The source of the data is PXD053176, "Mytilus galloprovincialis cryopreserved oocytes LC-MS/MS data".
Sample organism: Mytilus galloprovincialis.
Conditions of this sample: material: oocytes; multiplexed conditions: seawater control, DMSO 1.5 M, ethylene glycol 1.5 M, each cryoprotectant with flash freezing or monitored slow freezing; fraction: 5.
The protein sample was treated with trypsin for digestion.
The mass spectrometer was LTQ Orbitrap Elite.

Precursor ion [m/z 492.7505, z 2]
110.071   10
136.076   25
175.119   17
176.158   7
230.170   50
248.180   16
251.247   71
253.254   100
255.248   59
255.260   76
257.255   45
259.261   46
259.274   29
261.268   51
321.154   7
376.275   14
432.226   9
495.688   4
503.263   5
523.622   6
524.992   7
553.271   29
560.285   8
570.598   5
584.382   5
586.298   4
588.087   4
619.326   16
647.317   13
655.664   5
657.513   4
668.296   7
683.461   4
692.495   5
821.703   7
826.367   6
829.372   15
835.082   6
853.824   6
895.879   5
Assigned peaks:
175.119 y1 +R
553.271 y5
668.296 y6 +D
432.226 b2 +[TMT6plex]-SD
503.263 b3 +A
560.285 b4 +G
647.317 b5 +S
321.154 y2-NH3
619.326 a5
136.076 immonium Y
230.170 tag ion
Peptide call: [TMT6plex]-SDAGSYR (confidence 90%)
PTMs: a TMT 6/10/11-plex tag on the N-terminus | Monoisotopic mass: 983.4875 Da | Cleavages seen: 6 of 6 | Protein match: Hemicentin (MGAL_10B047027, A0A8B6FU41) | Neutral mass: 983.486 Da | Order not fixed by the main ion series: none